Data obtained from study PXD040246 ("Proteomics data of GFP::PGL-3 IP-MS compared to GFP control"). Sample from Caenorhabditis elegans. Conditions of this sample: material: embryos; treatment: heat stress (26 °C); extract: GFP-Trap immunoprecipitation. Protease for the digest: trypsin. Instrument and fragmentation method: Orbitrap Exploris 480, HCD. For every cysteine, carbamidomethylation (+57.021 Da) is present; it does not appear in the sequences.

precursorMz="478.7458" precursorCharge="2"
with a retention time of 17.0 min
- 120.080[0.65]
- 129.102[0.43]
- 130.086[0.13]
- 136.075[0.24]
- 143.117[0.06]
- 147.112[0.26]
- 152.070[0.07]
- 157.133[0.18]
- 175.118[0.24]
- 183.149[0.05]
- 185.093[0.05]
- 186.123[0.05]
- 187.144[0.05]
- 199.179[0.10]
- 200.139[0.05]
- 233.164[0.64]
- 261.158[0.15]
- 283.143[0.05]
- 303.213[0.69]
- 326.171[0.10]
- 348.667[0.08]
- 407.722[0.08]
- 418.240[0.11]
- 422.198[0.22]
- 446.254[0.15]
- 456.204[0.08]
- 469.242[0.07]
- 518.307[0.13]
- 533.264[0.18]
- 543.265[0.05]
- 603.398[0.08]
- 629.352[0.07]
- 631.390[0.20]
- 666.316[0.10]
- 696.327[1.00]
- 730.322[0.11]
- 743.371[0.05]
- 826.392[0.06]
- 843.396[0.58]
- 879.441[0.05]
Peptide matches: {"IFYDDKR": 0.99}
Molecular formula: C44H65N11O13
Error: +0.7 ppm
Explained intensity: 62%
Backbone bonds with an ion: 6 of 6
Protein: Histone deacetylase 6 (hda-6, Q20296)
Order not fixed by the main ion series: none
Fragment ions: imm F = 120.080 | imm Y = 136.075 | y1 = 175.118 | a2 = 233.164 | b2 = 261.158 | y2 = 303.213 | y5(2+) = 348.667 | y3 = 418.240 | y6(2+) = 422.198 | y4 = 533.264 | y5 = 696.327 | y6 = 843.396